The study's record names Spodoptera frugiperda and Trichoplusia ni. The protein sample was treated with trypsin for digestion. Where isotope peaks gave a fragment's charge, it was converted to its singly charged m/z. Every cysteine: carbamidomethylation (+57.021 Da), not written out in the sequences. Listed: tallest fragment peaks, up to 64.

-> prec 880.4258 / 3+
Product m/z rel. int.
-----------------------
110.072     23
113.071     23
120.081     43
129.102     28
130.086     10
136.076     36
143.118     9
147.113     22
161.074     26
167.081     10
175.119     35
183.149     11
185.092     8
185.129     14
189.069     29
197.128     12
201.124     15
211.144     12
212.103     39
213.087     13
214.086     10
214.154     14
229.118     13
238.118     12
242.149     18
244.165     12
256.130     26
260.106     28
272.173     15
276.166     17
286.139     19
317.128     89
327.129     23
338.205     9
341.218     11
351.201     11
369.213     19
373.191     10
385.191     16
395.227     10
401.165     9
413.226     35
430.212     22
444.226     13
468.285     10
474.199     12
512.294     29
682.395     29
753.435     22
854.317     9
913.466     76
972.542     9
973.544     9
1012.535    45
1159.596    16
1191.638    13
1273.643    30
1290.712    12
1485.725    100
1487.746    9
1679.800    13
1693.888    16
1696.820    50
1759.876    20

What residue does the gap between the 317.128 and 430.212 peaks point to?
Spacing 113.084 -> leucine or isoleucine (L/I), residue mass 113.084.

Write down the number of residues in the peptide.
Peptide length = 24 residues.

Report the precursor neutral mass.
The m/z less the proton mass (1.00728), all multiplied by 3, is 2638.256 Da.

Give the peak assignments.
110.07 [imm H], 120.08 [imm F], 161.07 [a2+], 175.12 [y1+], 185.09 [internal DP-CO], 189.07 [b2+], 201.12 [internal LD-CO], 212.10 [internal PN], 213.09 [internal DP], 214.15 [internal QL-CO], 229.12 [internal LD], 242.15 [internal QL], 260.11 [internal MQ], 276.17 [y2+], 286.14 [internal LDG], 317.13 [b3+], 327.13 [internal DPN], 341.22 [internal AGIV], 373.19 [internal MQL], 401.17 [internal DGID], 413.23 [y3+], 430.21 [b4+], 474.20 [internal PDNF], 512.29 [y4+], 682.40 [y6+], 753.44 [y7+], 913.47 [y8+], 1012.54 [y9+], 1159.60 [y10+], 1273.64 [y11+], 1485.73 [y13+], 1679.80 [y15-NH3+], 1696.82 [y15+]

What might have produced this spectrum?
GMQLLDGIDPNPDNFVCAGIVHTR (confidence 99%)